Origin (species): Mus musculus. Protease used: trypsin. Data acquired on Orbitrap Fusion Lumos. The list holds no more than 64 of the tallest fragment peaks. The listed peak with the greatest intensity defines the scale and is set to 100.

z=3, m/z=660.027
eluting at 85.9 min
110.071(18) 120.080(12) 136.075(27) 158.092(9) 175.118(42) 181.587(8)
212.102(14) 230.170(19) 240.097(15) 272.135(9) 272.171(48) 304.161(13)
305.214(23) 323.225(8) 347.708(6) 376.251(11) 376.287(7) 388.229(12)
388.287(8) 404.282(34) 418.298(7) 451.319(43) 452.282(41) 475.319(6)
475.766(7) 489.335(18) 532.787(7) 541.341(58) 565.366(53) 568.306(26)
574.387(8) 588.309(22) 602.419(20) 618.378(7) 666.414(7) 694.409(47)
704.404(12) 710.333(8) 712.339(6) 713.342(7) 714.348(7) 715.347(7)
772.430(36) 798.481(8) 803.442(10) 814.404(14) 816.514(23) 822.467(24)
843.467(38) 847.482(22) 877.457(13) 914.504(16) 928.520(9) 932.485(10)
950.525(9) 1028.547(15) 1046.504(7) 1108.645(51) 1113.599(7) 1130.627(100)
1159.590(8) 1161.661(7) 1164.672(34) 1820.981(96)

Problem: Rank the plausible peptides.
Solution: [TMTpro]-FLEQQNAALAAEVNR
Chance of being right: 99%

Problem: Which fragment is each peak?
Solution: 120.080 imm(F), 158.092 y1-NH3, 175.118 y1, 272.135 y2-NH3, 305.214 whole tag, 388.229 y3, 452.282 b1, 565.366 b2, 588.309 y5, 666.414 a3, 694.409 b3, 772.430 y7, 822.467 b4, 843.467 y8, 914.504 y9, 950.525 b5, 1028.547 y10

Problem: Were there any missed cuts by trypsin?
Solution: It has none.

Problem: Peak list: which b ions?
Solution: b1, b2, b3, b4 and b5.

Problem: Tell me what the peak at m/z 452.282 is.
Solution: The peak at m/z 452.282 belongs to b1, i.e. the first residue (F), charge 1+.